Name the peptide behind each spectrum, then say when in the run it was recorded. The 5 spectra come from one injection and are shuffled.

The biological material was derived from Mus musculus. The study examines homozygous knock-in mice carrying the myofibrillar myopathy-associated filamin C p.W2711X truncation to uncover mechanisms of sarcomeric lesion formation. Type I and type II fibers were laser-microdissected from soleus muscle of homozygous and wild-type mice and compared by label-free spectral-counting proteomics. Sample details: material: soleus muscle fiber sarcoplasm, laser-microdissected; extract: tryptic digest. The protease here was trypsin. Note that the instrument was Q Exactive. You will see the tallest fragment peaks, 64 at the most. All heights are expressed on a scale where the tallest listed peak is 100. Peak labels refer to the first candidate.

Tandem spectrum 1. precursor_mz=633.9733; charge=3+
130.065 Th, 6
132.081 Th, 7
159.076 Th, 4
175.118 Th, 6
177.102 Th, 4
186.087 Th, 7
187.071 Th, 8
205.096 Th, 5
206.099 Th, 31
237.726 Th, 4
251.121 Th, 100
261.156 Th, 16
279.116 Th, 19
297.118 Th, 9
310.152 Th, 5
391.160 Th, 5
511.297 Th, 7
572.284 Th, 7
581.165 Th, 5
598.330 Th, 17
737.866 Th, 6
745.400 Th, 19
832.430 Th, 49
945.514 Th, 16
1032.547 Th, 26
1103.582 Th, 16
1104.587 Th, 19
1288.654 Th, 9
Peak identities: y2 (261.156) | y4 (511.297) | y5 (598.330) | y6 (745.400) | y7 (832.430) | y8 (945.514) | y9 (1032.547) | y10 (1103.582) | y12 (1288.654) | y14++ (737.866) | b2 (279.116) | a2 (251.121) | AS internal (159.076) | FG-CO internal (177.102) | GQ internal (186.087) | GE internal (187.071) | FG internal (205.096) | FGEG internal (391.160) | y10 13C (1104.587)
Ranked matches:
#1 MFFGEGQASLSFSHLNK, 0.99
Eluted at 66.4 min

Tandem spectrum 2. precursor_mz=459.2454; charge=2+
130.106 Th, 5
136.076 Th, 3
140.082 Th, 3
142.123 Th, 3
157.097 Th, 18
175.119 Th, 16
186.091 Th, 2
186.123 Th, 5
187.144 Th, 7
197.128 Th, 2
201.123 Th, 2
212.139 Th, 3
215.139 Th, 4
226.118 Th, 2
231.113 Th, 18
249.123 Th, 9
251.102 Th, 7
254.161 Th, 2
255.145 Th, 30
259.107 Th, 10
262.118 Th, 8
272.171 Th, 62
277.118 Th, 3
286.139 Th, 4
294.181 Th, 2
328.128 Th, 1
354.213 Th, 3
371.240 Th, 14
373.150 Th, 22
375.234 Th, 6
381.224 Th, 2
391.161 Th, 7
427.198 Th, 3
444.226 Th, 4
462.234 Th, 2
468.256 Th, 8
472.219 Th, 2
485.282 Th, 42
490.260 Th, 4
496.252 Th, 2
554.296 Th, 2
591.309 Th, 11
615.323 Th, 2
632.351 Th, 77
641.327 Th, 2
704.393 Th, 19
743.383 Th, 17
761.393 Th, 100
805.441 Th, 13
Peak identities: y1 (175.119) | y2 (272.171) | y3 (371.240) | y4 (485.282) | y5 (632.351) | y6 (761.393) | b2 (157.097) | b3 (286.139) | y2-H2O (254.161) | y2-NH3 (255.145) | y3-NH3 (354.213) | y4-NH3 (468.256) | y5-NH3 (615.323) | VP internal (197.128) | EF-CO internal (249.123) | EF-H2O internal (259.107) | FN internal (262.118) | EF internal (277.118) | EFN-H2O internal (373.150) | EFN internal (391.161)
Ranked matches:
#1 GVEFNVPR, 0.99
Likely co-fragmented peptide: ITLTDVTR (2+), giving b2 (215.139) | y3 (375.234) | y4 (490.260) | y5 (591.309) | y6 (704.393) | y7 (805.441)
Eluted at 45.9 min

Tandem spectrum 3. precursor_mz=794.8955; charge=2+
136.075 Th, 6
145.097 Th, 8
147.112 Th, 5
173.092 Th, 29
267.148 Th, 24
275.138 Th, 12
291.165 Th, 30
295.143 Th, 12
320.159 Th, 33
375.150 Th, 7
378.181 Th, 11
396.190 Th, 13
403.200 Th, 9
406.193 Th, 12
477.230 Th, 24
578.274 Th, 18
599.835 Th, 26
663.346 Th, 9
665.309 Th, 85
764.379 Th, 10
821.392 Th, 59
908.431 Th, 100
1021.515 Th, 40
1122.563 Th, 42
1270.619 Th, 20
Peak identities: y1 (147.112) | y3 (291.165) | y4 (406.193) | y5 (477.230) | y6 (578.274) | y7 (665.309) | y8 (764.379) | y9 (821.392) | y10 (908.431) | y11 (1021.515) | y12 (1122.563) | b2 (173.092) | b3 (320.159) | b6-H2O (663.346) | a2 (145.097) | FF-CO internal (267.148) | FF internal (295.143) | STAD internal (375.150) | FFT-H2O internal (378.181) | FFT internal (396.190)
Ranked matches:
#1 TAFFTISGVSTADSGK, 0.99
Eluted at 67.4 min

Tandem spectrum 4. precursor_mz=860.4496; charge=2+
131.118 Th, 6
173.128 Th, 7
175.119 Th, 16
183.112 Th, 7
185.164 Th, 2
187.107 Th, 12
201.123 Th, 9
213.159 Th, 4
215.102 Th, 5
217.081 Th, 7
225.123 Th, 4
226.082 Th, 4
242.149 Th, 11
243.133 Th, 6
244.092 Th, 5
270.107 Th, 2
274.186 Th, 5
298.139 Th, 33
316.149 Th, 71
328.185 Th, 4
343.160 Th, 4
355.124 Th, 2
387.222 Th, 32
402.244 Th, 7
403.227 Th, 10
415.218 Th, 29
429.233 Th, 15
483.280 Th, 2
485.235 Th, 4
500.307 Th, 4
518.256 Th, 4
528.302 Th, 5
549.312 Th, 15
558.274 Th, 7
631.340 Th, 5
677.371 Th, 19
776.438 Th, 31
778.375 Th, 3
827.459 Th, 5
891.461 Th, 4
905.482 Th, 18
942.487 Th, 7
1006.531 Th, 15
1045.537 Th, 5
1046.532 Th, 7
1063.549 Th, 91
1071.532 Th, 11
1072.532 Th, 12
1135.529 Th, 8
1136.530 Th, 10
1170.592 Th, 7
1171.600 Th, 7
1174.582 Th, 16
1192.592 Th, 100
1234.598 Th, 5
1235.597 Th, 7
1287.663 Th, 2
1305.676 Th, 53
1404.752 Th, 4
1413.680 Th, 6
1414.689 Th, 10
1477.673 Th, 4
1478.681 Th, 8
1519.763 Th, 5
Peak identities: y1 (175.119) | y2 (274.186) | y3 (402.244) | y4 (549.312) | y5 (677.371) | y6 (776.438) | y7 (905.482) | y8 (1006.531) | y9 (1063.549) | y10 (1192.592) | y11 (1305.676) | y12 (1404.752) | y13 (1519.763) | b2 (201.123) | b3 (316.149) | b4 (415.218) | b5 (528.302) | y9-H2O (1045.537) | y9-NH3 (1046.532) | y10-H2O (1174.582) | y11-H2O (1287.663) | b2-H2O (183.112) | b3-H2O (298.139) | a2 (173.128) | a4 (387.222) | a5 (500.307) | VI-CO internal (185.164) | DV-CO internal (187.107) | VI internal (213.159) | DV internal (215.102) | TD internal (217.081) | IE-H2O internal (225.123) | IE internal (243.133) | DVI internal (328.185) | TDVI internal (429.233)
Ranked matches:
#1 VTDVIEGTEVQFQVR, 0.99
Eluted at 67.3 min

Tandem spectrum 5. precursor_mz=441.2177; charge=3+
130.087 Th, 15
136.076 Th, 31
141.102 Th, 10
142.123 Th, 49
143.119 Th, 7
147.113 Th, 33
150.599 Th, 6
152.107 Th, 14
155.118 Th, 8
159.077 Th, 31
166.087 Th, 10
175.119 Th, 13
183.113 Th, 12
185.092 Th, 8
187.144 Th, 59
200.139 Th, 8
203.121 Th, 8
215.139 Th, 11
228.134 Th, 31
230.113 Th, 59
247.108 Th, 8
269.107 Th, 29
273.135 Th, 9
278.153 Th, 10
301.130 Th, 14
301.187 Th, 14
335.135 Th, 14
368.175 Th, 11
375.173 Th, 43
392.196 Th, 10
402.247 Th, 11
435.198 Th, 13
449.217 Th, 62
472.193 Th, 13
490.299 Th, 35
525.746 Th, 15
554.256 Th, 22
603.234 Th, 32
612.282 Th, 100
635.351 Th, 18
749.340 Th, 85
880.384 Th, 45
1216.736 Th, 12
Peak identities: y1 (147.113) | y2 (278.153) | y3 (392.196) | y4 (449.217) | y5 (612.282) | y6 (749.340) | y6++ (375.173) | y7 (880.384) | y9++ (525.746) | y10++ (554.256) | b2 (215.139) | y1-NH3 (130.087) | a2 (187.144) | TG internal (159.077) | GAV internal (228.134) | TGA internal (230.113) | MH internal (269.107) | HY-CO internal (273.135) | HY internal (301.130) | YGN internal (335.135) | VMH internal (368.175) | HYGN internal (472.193) | immonium Y (136.076)
Ranked matches:
#1 LTGAVMHYGNMK, 0.99
Eluted at 34.7 min